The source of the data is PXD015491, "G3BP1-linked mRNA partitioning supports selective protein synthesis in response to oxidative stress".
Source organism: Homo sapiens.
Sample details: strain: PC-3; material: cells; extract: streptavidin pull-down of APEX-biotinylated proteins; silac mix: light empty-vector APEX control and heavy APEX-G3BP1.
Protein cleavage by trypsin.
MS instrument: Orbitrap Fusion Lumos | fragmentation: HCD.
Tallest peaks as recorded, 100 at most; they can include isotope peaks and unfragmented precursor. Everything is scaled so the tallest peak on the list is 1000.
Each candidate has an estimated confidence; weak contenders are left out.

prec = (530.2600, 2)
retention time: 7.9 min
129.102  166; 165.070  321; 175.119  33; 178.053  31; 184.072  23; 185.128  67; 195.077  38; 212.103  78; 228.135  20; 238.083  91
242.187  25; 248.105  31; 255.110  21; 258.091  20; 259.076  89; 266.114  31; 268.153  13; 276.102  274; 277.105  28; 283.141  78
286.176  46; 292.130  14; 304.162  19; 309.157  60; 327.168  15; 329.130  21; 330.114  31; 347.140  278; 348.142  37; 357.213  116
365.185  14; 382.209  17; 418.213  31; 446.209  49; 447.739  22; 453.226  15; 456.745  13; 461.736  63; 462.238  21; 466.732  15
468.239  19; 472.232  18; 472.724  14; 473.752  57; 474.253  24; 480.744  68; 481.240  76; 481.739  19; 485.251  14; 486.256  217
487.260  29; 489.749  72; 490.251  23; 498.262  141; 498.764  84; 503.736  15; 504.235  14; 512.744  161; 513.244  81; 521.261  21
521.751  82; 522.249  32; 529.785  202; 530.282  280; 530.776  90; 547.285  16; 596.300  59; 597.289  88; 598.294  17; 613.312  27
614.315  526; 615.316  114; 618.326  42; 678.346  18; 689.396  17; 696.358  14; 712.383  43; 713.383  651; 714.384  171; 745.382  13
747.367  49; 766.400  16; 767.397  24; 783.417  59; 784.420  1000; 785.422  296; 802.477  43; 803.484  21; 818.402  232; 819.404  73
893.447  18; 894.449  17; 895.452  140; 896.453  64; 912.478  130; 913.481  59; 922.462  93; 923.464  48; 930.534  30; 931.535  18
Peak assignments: 185.128: y1 +R[+10.0083], 286.176: y2 +T, 357.213: y3 +A, 486.256: y4 +E, 614.315: y5 +Q, 713.383: y6 +V, 784.420: y7 +A, 912.478: y8 +Q, 456.745: y8^2, 276.102: b2 +M[+15.9949]Q, 347.140: b3 +A, 446.209: b4 +V, 596.300: y5-H2O, 597.289: y5-NH3, 696.358: y6-NH3, 767.397: y7-NH3, 895.452: y8-NH3, 447.739: y8-H2O^2, 212.103: b2-CH4SO, 258.091: b2-H2O, 259.076: b2-NH3, 283.141: b3-CH4SO, 329.130: b3-H2O, 330.114: b3-NH3, 382.209: b4-CH4SO, 248.105: a2, 418.213: a4, 498.262: precursor-CH4SO^2, 521.261: precursor-H2O^2, 521.751: precursor-NH3^2, 228.135: VQ internal, 277.105: b2 iso1, 348.142: b3 iso1, 487.260: y4 iso1, 498.764: precursor-CH4SO^2 iso1, 522.249: precursor-NH3^2 iso1, 598.294: y5-NH3 iso1, 615.316: y5 iso1, 714.384: y6 iso1, 785.422: y7 iso1, 896.453: y8-NH3 iso1, 913.481: y8 iso1
Best candidate: M[+15.9949]QAVQEATR[+10.0083], probability 0.99
PTMs: oxidation on M1 and a heavy SILAC label on R9 | Molecular formula: C35[13C]6H72N10[15N]4O16S | Bonds covered: 8 of 8 | Neutral mass: 1058.505 Da